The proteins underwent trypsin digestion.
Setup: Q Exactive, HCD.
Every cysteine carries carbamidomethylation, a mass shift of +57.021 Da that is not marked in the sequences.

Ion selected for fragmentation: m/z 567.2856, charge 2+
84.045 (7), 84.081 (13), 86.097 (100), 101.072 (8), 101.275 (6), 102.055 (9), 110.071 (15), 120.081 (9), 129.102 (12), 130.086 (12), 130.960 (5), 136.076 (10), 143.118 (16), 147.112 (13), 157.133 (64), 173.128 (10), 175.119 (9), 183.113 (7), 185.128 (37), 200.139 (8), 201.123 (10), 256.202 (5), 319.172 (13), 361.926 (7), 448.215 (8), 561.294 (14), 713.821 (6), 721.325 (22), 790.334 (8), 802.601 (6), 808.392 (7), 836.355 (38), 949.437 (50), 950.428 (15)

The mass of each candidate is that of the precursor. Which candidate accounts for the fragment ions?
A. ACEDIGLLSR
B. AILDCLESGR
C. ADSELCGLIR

Answer: B (AILDCLESGR). Totals of matched b and y ions: 1 for A, 8 for B and 1 for C.

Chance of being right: 99%
Peak annotations: 84.045 = Imm-E-H2O, 86.097 = Imm-L/I, 102.055 = Imm-E, 157.133 = a2, 175.119 = y1, 185.128 = b2, 319.172 = y3, 448.215 = y4, 561.294 = y5, 721.325 = y6, 836.355 = y7, 949.437 = y8